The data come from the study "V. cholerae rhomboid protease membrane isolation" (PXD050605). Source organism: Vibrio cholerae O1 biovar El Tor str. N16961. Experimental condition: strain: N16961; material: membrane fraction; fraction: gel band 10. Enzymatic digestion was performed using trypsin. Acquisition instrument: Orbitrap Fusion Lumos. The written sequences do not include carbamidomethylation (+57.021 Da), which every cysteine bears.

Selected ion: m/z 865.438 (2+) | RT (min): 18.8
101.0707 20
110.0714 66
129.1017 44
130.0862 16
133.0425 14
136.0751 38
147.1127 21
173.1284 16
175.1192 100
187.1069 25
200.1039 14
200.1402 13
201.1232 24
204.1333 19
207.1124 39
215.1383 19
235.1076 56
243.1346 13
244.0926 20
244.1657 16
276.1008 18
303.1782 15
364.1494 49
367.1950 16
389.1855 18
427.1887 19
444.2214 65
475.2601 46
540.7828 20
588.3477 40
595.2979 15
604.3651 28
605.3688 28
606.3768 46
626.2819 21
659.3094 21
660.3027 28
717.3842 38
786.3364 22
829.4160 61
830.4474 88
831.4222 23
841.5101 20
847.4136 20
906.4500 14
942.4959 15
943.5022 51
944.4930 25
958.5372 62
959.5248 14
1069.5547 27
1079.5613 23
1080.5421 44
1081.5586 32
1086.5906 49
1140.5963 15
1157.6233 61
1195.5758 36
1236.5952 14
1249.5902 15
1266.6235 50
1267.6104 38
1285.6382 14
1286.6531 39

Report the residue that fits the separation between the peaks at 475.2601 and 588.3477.
The separation is 113.0876, consistent with leucine or isoleucine (L/I) at residue mass 113.0841.

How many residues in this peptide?
Number of residues: 15.

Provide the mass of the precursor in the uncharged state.
The m/z less the proton mass (1.00728), all multiplied by 2, is 1728.861 Da.

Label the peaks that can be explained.
  175.1192 y1
  303.1782 y2
  475.2601 y4
  588.3477 y5
  717.3842 y6
  958.5372 y8
  1086.5906 y9
  1157.6233 y10
  1286.6531 y11
  201.1232 b2
  1069.5547 y9-NH3
  1140.5963 y10-NH3
  427.1887 b4-NH3
  626.2819 b6-H2O
  173.1284 a2
  101.0707 Imm-Q

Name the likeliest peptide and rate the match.
LSNEEAQQLEITAQR
Assignment confidence: 99%
Close rivals: -
Another precursor seems to contribute: YAEVADHLGLSQPGDR (2+, m/z 864.42): b2 235.1076, b3 364.1494, y4 444.2214, y6 659.3094, b7 786.3364, y8 829.4160, y9 942.4959, y10 1079.5613